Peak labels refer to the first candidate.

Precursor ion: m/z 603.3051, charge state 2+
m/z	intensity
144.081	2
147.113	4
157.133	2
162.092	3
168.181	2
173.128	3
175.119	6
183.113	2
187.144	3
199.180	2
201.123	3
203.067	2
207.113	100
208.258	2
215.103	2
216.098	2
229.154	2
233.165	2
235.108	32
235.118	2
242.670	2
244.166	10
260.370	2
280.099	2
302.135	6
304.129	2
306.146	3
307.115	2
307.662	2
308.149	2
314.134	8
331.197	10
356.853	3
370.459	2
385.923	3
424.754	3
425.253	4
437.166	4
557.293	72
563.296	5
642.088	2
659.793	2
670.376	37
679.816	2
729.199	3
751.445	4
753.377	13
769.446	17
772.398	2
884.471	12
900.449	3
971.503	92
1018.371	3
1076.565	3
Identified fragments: 147.113 y1 | 244.166 y2 | 331.197 y3 | 557.293 y5 | 670.376 y6 | 769.446 y7 | 884.471 y8 | 971.503 y9 | 235.108 b2 | 437.166 b4 | 304.129 b3-H2O | 207.113 a2 | 203.067 internal SD | 215.103 internal DV | 302.135 internal SDV | 314.134 internal PES
Proposed peptide: SFSDVLPESPK [99%]
PTMs: none | Chemical formula: C54H84N12O19 | Precursor error: -1.6 ppm | Intensity explained: 79% | Bond coverage: 8 of 10 | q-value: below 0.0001 | Protein's organism: Mus musculus | Neutral mass: 1204.596 Da | Order taken from the database: S1-F2, P7-E8

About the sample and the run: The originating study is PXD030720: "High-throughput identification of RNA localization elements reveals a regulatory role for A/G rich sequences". The sample material stems from Mus musculus. Experimental condition: material: RNA pull-down eluate from differentiated neuronal cell lysate; extract: desthiobiotinylated RNA affinity purification. Protease: trypsin. The instrument used was Q Exactive HF. Note that fragments of known charge are reported as if singly charged.